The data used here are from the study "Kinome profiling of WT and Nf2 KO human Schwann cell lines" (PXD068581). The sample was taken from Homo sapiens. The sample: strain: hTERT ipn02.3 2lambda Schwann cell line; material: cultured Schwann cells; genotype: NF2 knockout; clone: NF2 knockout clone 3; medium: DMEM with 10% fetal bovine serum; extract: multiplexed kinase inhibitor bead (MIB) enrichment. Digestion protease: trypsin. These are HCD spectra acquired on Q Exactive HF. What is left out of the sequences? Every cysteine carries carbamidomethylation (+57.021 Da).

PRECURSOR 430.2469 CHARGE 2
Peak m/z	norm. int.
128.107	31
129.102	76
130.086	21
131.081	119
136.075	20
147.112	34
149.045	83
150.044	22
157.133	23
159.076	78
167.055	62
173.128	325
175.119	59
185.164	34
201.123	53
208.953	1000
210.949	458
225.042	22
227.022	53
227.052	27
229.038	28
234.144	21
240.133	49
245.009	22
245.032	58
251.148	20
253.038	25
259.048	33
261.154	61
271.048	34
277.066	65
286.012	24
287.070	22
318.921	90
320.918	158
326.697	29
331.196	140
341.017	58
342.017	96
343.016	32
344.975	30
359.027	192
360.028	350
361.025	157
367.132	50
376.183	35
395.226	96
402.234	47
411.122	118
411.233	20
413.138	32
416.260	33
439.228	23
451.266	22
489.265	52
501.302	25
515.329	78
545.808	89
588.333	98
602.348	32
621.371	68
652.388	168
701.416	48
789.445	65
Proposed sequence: GTVIIDNK [0.90]
PTMs: none
Chemical formula: C37H66N10O13
Theoretical neutral mass: 858.4811 Da
Precursor mass error: -2.1 ppm
Cleavages seen: 6 of 7
Measured neutral mass: 858.479 Da
Peaks accounted for: {"y1-H2O": 129.102, "y1-NH3": 130.086, "a2": 131.081, "y1": 147.112, "b2": 159.076, "b3-H2O": 240.133, "y2": 261.154, "y3": 376.183, "y4": 489.265, "y5": 602.348, "y6": 701.416}
Probable co-eluting peptide: TVSTLHHVLQR, 3+, precursor 430.91. Ions: y1 175.119, b2 201.123, y3 416.260, y4 515.329, y5 652.388, y6 789.445